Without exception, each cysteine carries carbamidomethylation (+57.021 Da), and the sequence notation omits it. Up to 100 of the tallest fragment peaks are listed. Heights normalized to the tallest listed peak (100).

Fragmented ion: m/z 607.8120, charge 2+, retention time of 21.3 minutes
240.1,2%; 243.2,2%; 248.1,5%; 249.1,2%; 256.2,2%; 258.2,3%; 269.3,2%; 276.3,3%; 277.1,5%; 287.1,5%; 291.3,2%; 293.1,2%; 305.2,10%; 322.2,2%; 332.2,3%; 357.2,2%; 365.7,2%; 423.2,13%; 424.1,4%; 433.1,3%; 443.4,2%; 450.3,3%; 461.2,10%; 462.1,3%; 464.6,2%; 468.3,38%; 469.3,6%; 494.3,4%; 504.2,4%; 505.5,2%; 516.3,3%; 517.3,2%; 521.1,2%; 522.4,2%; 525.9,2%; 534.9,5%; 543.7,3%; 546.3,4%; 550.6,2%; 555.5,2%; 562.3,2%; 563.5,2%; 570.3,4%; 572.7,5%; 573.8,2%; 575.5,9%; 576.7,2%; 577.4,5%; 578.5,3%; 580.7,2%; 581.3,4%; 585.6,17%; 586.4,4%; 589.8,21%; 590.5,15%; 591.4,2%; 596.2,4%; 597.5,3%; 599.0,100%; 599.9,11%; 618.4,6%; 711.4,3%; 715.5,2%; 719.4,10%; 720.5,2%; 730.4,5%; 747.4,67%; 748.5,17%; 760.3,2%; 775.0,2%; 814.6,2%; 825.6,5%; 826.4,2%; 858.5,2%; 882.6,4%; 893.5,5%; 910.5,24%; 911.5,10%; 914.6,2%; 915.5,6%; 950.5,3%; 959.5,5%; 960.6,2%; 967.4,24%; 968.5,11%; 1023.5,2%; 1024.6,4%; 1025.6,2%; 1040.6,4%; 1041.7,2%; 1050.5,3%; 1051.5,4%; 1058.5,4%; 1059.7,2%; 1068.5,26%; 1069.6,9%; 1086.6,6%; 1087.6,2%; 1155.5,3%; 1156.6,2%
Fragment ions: 248.1 (y2+ +TK); 305.2 (y3+ +G); 468.3 (y4+ +Y); 711.4 (y6+ +NE); 959.5 (y8+ +TF); 1058.5 (y9+ +V); 504.2 (b4+); 618.4 (b5+ +N); 747.4 (b6+ +E); 910.5 (b7+ +Y); 967.4 (b8+ +G); 1068.5 (b9+ +T); 450.3 (y4-H2O+); 730.4 (b6-NH3+); 893.5 (b7-NH3+); 950.5 (b8-NH3+); 1050.5 (b9-H2O+); 1051.5 (b9-NH3+); 719.4 (a6+); 599.0 (precursor-H2O++); 469.3 (y4+ M+1); 748.5 (b6+ M+1); 911.5 (b7+ M+1); 960.6 (y8+ M+1); 968.5 (b8+ M+1); 1059.7 (y9+ M+1); 1069.6 (b9+ M+1)
Shortlist:
1. RVTFNEYGTK: 0.99
Modifications: none | Formula: C54H83N15O17 | Calculated monoisotopic mass: 1213.6091 Da | Precursor mass error: +0.3 ppm | Bonds covered: 8 of 9 | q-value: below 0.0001 | Protein match: Uncharacterized protein (NWMN_1250, A0A0H3KG93) | Organism: Staphylococcus aureus | Residues whose order the peaks leave open: T3-F4

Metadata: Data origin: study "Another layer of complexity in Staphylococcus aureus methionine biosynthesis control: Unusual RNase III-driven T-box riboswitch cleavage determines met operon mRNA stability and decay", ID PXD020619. The sample was prepared from Staphylococcus aureus subsp. aureus str. Newman. The protease here was trypsin. Acquired with CID fragmentation. Fragments were measured at unit resolution, so match them within 0.5 m/z.